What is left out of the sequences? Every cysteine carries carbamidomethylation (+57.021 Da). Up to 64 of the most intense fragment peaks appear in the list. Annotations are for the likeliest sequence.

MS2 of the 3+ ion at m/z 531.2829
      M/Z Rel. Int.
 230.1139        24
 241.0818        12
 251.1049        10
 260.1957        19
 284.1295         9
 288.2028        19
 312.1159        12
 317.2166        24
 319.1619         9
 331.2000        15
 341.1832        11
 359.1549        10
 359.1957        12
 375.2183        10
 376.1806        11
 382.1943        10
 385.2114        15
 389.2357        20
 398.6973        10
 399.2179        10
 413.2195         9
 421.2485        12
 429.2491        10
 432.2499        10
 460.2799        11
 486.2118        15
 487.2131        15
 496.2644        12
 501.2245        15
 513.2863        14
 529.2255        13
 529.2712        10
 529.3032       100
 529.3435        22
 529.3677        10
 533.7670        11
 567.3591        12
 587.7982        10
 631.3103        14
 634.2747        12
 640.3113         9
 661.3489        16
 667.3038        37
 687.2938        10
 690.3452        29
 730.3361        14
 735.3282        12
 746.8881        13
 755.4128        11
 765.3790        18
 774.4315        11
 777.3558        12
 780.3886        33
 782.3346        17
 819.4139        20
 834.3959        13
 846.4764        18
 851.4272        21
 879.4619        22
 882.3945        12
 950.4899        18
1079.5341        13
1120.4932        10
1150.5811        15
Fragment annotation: [(690.3452, "y(12)^2"), (260.1957, "y(2)"), (765.3790, "y(6)"), (1150.5811, "y(10)"), (631.3103, "y(11)-17^2"), (746.8881, "y(13)^2"), (1079.5341, "y(9)"), (375.2183, "y(3)")]
Candidates, best first:
#1 VITQAGEKDFQDLK | highly likely
Calculated mass: 1590.8253 Da; Precursor mass error: +1.0 ppm; Explained intensity: 13%; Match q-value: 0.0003; Measured neutral mass: 1590.827 Da; Residues whose order the peaks leave open: T3-Q4, G6-K8, D9-Q11, L13-K14

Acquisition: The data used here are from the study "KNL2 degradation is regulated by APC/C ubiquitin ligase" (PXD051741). The sample under study is from Arabidopsis thaliana. Recorded for this sample: extract: IgG bead affinity purification, in-gel tryptic digest. Digest: trypsin. Instrument | maXis.